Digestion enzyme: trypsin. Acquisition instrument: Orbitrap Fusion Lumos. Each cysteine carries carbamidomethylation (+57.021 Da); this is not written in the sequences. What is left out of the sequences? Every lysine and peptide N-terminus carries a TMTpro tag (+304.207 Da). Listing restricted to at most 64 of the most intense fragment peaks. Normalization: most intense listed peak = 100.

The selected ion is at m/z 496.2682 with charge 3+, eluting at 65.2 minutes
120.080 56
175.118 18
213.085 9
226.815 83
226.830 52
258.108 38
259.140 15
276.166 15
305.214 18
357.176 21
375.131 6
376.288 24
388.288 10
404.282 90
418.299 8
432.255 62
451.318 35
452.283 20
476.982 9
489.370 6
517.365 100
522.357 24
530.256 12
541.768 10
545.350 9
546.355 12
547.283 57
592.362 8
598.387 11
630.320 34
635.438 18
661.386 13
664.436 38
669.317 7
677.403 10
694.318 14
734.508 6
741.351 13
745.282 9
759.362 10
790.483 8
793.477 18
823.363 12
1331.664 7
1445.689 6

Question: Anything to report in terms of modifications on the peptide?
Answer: Yes, record oxidation on M5 and deamidation on N6.

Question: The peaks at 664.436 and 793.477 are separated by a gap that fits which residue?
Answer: The difference is 129.041, which corresponds to glutamate (E), residue mass 129.043.

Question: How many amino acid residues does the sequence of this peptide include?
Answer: 10 residues long.

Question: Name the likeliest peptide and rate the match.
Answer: VLFEM[Oxidation]N[Deamidated]GVTR
Confidence: almost certain
Lower-ranked matches: -

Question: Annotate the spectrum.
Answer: 517.365 b(2), 404.282 b(1), 432.255 y(4), 547.283 y(5), 120.080 imm. F, 664.436 b(3), 630.320 y(6)-CH4SO, 376.288 a(1), 793.477 b(4), 175.118 y(1), 305.214 tag ion, 259.140 y(2)-NH3, 276.166 y(2), 694.318 y(6), 530.256 y(5)-NH3, 823.363 y(7), 759.362 y(7)-CH4SO, 489.370 a(2)

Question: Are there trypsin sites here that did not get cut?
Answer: None.

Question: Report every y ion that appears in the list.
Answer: y1, y2, y4, y5, y6 and y7.

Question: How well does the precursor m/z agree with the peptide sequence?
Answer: A theoretical m/z of 496.2680 puts the error at +0.4 ppm.